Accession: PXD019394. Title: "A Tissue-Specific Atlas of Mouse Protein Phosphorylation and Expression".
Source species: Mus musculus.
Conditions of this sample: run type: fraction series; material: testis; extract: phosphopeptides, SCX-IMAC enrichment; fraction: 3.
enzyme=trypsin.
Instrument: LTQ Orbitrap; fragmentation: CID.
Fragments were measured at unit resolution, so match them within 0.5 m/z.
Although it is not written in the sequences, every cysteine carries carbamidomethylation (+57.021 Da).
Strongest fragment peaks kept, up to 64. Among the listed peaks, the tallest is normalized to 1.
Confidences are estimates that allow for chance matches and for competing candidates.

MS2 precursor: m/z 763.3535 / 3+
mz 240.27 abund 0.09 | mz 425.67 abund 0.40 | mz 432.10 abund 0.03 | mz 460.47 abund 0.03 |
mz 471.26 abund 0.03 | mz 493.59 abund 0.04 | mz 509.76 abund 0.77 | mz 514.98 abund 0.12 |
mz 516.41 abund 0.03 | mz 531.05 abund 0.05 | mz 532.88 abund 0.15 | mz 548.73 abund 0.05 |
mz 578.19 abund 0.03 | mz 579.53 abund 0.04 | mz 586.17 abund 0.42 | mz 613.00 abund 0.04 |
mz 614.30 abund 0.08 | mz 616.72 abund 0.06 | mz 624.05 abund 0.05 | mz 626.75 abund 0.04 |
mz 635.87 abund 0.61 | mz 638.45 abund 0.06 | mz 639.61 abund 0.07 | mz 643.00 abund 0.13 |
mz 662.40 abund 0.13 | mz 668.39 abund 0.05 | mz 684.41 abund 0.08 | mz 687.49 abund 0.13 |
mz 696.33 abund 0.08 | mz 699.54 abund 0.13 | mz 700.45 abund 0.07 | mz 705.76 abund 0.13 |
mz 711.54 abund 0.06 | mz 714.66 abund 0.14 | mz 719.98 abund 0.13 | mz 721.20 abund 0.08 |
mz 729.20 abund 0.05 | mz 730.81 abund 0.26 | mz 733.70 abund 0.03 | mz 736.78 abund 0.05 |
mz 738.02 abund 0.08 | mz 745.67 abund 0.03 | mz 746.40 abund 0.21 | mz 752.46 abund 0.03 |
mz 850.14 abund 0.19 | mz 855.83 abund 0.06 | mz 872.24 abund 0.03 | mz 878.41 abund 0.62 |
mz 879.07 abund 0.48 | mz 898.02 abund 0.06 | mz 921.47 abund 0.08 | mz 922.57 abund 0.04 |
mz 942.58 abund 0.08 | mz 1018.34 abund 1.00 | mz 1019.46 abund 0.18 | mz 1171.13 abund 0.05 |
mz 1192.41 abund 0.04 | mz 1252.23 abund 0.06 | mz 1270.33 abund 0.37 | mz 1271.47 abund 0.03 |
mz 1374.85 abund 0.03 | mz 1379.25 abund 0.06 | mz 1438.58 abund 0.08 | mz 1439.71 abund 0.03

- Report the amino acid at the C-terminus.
  Arginine, R.

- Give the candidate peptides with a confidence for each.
  [+42.0106]-METEPVSVQKVPAPPGS[+79.9663]PCR 99%

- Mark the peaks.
  1018.34: y9+
509.76: y9++
878.41: y16++
635.87: b11++
586.17: b10++
425.67: y7++
1270.33: b11+
730.81: prec-H3PO4+++
850.14: y7+
1019.46: y9+ M+1
532.88: b4+
719.98: b13++
705.76: y19+++
687.49: y12++
514.98: b4-H2O+
684.41: b12++
1438.58: b13+
638.45: y12-H3PO4++
729.20: b6+
736.78: y13++
626.75: b11-H2O++
1271.47: b11+ M+1
460.47: y9-H3PO4++
1439.71: b13+ M+1
432.10: y3+